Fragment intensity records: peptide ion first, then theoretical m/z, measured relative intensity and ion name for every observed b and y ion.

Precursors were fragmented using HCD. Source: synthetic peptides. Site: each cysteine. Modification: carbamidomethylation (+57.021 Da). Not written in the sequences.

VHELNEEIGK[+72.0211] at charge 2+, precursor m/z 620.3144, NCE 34
110.071 [514] "imm(H)"
237.135 [999] "b2"
297.156 [16] "b5^2"
366.177 [395] "b3"
479.261 [67] "b4"
570.780 [700] "y9^2"
593.304 [58] "b5"
647.325 [72] "y5"
761.368 [137] "y6"
874.452 [373] "y7"
1003.494 [711] "y8"
1140.553 [32] "y9"

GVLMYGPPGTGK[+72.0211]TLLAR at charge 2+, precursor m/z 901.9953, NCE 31
157.097 [199] "b2"
175.119 [335] "y1"
246.156 [111] "y2"
270.181 [880] "b3"
359.240 [108] "y3"
401.222 [147] "b4"
472.324 [18] "y4"
543.319 [106] "y10^2"
564.285 [31] "b5"
573.372 [54] "y5"
591.846 [999] "y11^2"
620.356 [165] "y12^2"
621.307 [10] "b6"
718.359 [26] "b7"
773.488 [13] "y6"
815.412 [35] "b8"
830.509 [78] "y7"
872.433 [7] "b9"
873.485 [6] "y16^2"
931.557 [43] "y8"
973.481 [4] "b10"
988.579 [123] "y9"
1085.631 [441] "y10"
1182.684 [619] "y11"
1239.706 [942] "y12"
1331.666 [3] "b13"
1402.769 [279] "y13"
1533.809 [108] "y14"
1628.872 [7] "b16"

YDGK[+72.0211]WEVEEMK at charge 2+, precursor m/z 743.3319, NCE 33
147.113 [268] "y1"
278.153 [290] "y2"
279.098 [301] "b2"
336.119 [51] "b3"
407.196 [157] "y3"
536.235 [430] "b4"
536.238 [430] "y4"
575.776 [17] "y8^2"
635.307 [340] "y5"
722.314 [54] "b5"
764.349 [405] "y6"
851.357 [34] "b6"
950.425 [999] "b7"
950.429 [999] "y7"
1150.545 [64] "y8"
1207.566 [312] "y9"
1322.593 [179] "y10"

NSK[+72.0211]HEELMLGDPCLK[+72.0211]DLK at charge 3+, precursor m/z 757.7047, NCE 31
147.113 [410] "y1"
202.082 [23] "b2"
260.197 [537] "y2"
270.132 [28] "b4^2"
288.174 [6] "y4^2"
375.224 [195] "y3"
399.175 [65] "b6^2"
402.198 [66] "b3"
424.731 [3] "y6^2"
455.717 [261] "b7^2"
473.257 [52] "y7^2"
521.237 [140] "b8^2"
539.257 [179] "b4"
559.282 [55] "y9^2"
575.340 [269] "y4"
577.779 [12] "b9^2"
663.803 [20] "b11^2"
668.300 [256] "b5"
681.344 [18] "y11^2"
688.424 [180] "y5"
712.330 [7] "b12^2"
797.342 [585] "b6"
910.427 [999] "b7"
1041.467 [670] "b8"
1060.534 [8] "y8"
1063.001 [15] "b17^2"
1117.556 [174] "y9"
1154.551 [72] "b9"
1211.573 [23] "b10"
1326.599 [137] "b11"